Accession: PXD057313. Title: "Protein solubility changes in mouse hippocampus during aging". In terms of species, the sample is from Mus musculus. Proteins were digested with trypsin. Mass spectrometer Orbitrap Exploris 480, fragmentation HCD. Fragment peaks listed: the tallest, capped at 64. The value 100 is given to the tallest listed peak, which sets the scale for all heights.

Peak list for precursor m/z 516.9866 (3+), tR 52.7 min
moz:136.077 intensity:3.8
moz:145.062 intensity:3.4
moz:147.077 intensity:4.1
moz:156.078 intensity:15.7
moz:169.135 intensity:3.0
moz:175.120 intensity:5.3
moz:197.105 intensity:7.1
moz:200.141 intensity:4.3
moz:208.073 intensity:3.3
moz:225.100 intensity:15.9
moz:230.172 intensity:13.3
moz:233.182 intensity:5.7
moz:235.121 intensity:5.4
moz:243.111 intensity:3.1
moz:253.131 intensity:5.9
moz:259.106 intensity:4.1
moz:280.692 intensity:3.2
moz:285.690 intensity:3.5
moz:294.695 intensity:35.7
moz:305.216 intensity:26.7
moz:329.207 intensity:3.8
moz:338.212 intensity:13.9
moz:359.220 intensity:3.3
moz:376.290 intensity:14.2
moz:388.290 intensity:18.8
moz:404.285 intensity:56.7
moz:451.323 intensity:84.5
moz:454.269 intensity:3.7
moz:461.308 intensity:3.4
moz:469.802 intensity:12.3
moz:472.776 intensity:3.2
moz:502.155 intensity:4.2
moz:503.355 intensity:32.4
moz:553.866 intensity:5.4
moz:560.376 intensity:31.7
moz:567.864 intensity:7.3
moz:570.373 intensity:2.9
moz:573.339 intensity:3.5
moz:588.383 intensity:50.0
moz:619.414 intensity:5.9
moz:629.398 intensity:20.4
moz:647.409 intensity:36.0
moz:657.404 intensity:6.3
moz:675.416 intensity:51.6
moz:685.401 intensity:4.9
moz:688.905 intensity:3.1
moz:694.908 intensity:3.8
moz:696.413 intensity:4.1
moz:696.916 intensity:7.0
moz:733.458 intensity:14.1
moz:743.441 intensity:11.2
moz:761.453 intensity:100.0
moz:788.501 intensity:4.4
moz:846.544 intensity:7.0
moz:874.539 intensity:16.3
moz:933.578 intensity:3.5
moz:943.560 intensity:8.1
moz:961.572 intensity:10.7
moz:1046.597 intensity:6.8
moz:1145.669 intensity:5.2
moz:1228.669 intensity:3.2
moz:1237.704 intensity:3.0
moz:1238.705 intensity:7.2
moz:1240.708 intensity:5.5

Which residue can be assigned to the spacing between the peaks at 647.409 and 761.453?
With a residue mass of 114.043, asparagine (N) matches the gap of 114.044.

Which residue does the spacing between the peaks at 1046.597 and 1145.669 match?
The difference is 99.072, which corresponds to valine (V), residue mass 99.068.

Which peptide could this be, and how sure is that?
(tmtpro)-VVGSNISHK(tmtpro)
P(correct): 0.99

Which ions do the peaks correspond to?
761.453 = b5, 451.323 = y1, 404.285 = b1, 675.416 = y3, 588.383 = y2, 647.409 = b4, 294.695 = y2++, 503.355 = b2, 560.376 = b3, 305.216 = tag ion, 629.398 = b4-H2O, 874.539 = b6, 225.100 = internal SH, 376.290 = a1, 733.458 = a5, 338.212 = y3++, 743.441 = b5-H2O, 961.572 = b7, 943.560 = b7-H2O, 197.105 = internal SH-CO, 846.544 = a6, 1046.597 = y7, 657.404 = y3-H2O, 619.414 = a4, 1145.669 = y8, 788.501 = y4, 259.106 = internal GSN, 329.207 = y3-H2O++, 573.339 = y8++, 933.578 = a7, 145.062 = internal GS, 570.373 = y2-H2O

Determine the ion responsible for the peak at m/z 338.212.
m/z: 338.212 | Ion: y3++ | Description: the last 3 residues (SHK), charge 2+